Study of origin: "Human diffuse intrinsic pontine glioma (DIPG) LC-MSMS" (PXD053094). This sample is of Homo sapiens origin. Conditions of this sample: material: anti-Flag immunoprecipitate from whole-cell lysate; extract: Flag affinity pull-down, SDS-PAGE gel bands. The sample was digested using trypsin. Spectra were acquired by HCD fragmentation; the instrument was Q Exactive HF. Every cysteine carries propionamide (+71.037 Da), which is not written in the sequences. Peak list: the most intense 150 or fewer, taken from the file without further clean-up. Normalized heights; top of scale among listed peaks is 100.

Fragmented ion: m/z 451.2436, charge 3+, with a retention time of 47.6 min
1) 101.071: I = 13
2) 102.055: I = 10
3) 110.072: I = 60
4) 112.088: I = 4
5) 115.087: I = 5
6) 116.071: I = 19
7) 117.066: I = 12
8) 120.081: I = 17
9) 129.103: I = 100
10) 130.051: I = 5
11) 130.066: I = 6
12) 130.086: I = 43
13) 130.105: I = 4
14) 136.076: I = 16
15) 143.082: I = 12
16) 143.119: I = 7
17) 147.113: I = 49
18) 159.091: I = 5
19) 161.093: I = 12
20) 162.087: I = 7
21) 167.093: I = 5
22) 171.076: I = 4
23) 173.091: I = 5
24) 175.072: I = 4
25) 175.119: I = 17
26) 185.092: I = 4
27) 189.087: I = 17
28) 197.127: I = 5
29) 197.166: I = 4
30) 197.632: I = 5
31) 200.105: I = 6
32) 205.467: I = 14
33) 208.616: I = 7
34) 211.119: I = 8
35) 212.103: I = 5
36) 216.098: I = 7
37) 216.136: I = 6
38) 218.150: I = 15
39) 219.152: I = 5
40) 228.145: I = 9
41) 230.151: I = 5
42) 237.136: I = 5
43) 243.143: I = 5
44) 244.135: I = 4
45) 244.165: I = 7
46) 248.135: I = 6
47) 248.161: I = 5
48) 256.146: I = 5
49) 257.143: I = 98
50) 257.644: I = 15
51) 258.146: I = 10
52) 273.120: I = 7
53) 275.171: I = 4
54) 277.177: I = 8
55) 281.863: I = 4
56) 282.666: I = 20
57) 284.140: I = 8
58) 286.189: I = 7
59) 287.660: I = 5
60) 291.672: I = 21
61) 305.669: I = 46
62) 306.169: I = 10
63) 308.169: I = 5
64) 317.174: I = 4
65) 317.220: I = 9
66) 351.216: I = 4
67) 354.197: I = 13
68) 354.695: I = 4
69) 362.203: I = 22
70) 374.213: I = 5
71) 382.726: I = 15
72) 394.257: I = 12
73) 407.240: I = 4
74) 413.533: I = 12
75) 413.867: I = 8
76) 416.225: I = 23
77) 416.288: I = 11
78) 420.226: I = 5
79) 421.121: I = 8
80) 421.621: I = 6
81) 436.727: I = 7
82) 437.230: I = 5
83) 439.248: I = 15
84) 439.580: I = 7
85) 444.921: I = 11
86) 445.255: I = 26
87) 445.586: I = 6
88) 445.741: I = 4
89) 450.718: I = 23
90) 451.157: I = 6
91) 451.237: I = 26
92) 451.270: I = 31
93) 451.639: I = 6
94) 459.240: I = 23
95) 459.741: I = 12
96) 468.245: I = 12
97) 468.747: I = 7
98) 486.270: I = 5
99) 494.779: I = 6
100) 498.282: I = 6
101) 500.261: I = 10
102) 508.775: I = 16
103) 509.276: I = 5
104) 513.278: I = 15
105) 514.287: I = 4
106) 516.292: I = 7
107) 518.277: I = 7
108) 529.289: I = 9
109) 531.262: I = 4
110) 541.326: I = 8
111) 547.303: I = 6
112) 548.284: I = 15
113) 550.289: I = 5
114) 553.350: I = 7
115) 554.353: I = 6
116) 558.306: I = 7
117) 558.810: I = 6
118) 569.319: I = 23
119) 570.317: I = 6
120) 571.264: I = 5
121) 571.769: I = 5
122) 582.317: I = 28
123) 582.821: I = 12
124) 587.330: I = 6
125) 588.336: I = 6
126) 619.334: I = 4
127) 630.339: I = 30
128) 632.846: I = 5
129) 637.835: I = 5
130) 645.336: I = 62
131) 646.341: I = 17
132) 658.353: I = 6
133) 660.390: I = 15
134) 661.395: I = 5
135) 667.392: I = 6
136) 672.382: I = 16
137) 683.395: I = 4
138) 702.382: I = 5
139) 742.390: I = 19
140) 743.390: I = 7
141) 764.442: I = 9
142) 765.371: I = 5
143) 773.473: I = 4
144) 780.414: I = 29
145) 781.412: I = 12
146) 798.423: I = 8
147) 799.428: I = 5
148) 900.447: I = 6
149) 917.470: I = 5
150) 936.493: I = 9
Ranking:
1) STARPPPPWSQK (99%)
PTMs: none
Chemical formula: C61H94N18O17
Monoisotopic mass: 1350.7044 Da
Precursor error: +3.4 ppm
Bond coverage: 10 of 11
From protein: Protein SCO1 homolog, mitochondrial (SCO1, O75880)
Position in protein: 68-79
Organism: Homo sapiens
Order not shown by the fragments: A3-R4
Assigned peaks: 147.11 y1+, 275.17 y2+, 362.20 y3+, 548.28 y4+, 645.34 y5+, 742.39 y6+, 420.23 y7++, 936.49 y8+, 582.32 y10++, 632.85 y11++, 189.09 b2+, 416.23 b4+, 208.62 b4++, 513.28 b5+, 257.14 b5++, 305.67 b6++, 354.20 b7++, 129.10 y1-H2O+, 130.09 y1-NH3+, 173.09 y3-NH3++, 171.08 b2-H2O+, 200.11 b4-NH3++, 248.14 b5-H2O++, 161.09 a2+, 351.22 int RPP, 101.07 imm. Q, 112.09 imm. R-NH3, 159.09 imm. W, 257.64 b5++ 13C, 258.15 b5++ 13C2, 306.17 b6++ 13C, 582.82 y10++ 13C, 646.34 y5+ 13C, 743.39 y6+ 13C